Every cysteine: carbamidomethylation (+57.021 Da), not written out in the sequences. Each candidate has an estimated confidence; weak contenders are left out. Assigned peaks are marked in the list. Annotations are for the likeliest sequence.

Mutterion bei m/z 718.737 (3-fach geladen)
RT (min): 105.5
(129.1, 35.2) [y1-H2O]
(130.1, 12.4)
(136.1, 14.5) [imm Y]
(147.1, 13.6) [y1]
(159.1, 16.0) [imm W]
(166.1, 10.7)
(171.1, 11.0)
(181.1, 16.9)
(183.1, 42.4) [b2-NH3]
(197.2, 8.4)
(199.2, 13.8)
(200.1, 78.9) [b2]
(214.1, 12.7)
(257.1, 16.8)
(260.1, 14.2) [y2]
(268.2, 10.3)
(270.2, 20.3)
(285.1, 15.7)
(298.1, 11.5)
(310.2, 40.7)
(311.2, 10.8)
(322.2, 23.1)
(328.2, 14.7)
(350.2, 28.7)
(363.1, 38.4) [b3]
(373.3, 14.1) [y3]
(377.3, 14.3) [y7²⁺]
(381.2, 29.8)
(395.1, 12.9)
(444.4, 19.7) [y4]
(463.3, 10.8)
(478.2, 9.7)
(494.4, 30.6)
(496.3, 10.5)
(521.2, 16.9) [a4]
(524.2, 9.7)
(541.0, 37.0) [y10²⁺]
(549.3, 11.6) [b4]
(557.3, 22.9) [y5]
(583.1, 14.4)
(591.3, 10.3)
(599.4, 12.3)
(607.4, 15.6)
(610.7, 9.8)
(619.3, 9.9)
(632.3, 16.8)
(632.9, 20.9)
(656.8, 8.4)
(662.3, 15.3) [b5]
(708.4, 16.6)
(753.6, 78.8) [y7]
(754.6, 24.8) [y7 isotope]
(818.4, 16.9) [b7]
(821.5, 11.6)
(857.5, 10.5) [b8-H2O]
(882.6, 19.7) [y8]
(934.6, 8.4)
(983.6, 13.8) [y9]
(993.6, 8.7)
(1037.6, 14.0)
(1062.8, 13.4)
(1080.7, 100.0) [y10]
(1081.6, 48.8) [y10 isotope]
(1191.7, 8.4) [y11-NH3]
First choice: AQYWLGVGAQPTEPVLALLK
Estimated probability: 99%
Chemical formula: C102H160N24O27
Theoretical neutral mass: 2153.1885 Da
Bonds covered: 14 of 19
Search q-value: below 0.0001
Protein: Small ribosomal subunit protein bS16 (rpsP, A0QV37)
Protein positions: 56-75

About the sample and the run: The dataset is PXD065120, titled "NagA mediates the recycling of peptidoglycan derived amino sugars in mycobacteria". Sample species: Mycolicibacterium smegmatis. Whole-cell proteomics of Mycobacterium smegmatis wild type and a nagA deletion mutant grown in 7H9 medium to mid-exponential phase. The study asks how loss of the GlcNAc-6-P deacetylase NagA changes cell wall related protein abundance. Enzyme: trypsin. Source instrument: Orbitrap Fusion. Expect fragment mass errors of up to 0.5 m/z.